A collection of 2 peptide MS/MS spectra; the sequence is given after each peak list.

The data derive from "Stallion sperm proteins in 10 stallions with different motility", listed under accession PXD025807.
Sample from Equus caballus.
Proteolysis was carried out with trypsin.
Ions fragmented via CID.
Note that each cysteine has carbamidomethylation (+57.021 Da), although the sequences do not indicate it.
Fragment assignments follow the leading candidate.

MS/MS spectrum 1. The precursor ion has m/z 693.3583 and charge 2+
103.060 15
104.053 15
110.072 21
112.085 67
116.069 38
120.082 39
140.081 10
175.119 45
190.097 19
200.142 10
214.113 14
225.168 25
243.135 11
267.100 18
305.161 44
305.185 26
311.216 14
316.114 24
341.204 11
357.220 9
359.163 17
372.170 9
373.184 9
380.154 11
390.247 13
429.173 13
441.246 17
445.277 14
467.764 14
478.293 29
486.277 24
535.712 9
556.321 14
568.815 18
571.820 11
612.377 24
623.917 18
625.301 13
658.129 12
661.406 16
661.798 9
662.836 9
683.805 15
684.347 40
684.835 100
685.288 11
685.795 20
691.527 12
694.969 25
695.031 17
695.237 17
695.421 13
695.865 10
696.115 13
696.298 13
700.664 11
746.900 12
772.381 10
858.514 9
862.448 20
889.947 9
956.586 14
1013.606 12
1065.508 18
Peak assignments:
  175.119 y1 +R
  625.301 y5
  772.381 y6 +F
  357.220 b3 +RIS
  862.448 b7
  305.161 y2-17
  684.347 precursor-18^2
  684.835 precursor-17^2
  104.053 M immonium
  120.082 F immonium
Rank 1: RISEQFTAMFR
Confidence in the match: 90%
PTMs: none
Monoisotopic mass: 1384.6922 Da
Observed mass: 1384.702 Da

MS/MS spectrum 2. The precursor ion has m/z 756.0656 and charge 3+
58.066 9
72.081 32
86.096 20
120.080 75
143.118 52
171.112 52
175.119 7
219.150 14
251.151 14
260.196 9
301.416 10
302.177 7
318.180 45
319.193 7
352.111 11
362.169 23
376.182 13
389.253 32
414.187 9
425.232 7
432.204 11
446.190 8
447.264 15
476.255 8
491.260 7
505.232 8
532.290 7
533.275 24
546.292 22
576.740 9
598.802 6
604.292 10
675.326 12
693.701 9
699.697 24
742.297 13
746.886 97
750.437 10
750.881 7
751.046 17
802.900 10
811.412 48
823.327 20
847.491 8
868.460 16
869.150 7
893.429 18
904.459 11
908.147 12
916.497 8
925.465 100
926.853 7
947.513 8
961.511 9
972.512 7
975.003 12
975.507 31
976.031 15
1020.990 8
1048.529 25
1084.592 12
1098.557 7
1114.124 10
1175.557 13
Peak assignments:
  175.119 y1 +R
  491.260 y8^2
  746.886 y13^2
  811.412 y14^2 +E
  925.465 y16^2 +DL
  975.003 y17^2 +V
  1048.529 y18^2 +F
  171.112 b2 +AV
  318.180 b3 +F
  972.512 b9
  802.900 y14-17^2
  143.118 a2
  362.169 int FVD
  72.081 V immonium
  86.096 L/I immonium
  120.080 F immonium
Rank 1: AVFVDLEPTVVDEVRTGTYR
Confidence in the match: 90%
PTMs: none
Monoisotopic mass: 2265.1641 Da
Observed mass: 2265.175 Da